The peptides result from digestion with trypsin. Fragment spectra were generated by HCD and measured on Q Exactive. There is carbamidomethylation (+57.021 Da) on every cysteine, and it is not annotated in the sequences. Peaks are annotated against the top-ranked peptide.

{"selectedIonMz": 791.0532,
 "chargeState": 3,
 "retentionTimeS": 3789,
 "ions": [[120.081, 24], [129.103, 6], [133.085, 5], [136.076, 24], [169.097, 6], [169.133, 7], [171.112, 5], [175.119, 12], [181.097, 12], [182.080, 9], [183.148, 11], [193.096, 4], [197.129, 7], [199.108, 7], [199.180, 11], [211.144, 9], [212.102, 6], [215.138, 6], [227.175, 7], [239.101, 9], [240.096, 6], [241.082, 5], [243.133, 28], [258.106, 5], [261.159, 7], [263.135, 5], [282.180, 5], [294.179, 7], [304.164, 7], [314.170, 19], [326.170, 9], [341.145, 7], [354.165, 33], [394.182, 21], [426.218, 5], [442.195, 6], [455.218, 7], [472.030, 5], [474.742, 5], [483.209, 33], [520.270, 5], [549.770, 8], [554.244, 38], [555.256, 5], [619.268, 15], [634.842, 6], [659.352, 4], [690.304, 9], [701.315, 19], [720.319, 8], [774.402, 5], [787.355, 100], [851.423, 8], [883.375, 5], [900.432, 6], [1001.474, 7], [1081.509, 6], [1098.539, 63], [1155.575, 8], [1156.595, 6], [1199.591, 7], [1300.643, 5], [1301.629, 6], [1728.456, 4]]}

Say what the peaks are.
y_1	175.119
y_2	304.164
y_5	619.268
y_6	690.304
y_7	787.355
y_7^2	394.182
y_8	900.432
y_10	1098.539
y_10^2	549.770
y_11	1199.591
y_12	1300.643
b_2	241.082
b_3	354.165
b_4	483.209
b_5	554.244
b_6	701.315
y_10-NH3	1081.509
a_3	326.170
internal-PA	169.097
internal-TP-CO	171.112
internal-TP-H2O	181.097
internal-LP-CO	183.148
internal-TL-H2O	197.129
internal-TP	199.108
internal-LP	211.144
internal-TL	215.138
internal-EQ-H2O	240.096
internal-EL	243.133
internal-EQ	258.106
internal-FI	261.159
internal-LPA	282.180
internal-LEA	314.170
imm F	120.081

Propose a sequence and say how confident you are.
[Gln->pyro-Glu]-QELEAFIEQTTPTLPAGEEER [99%]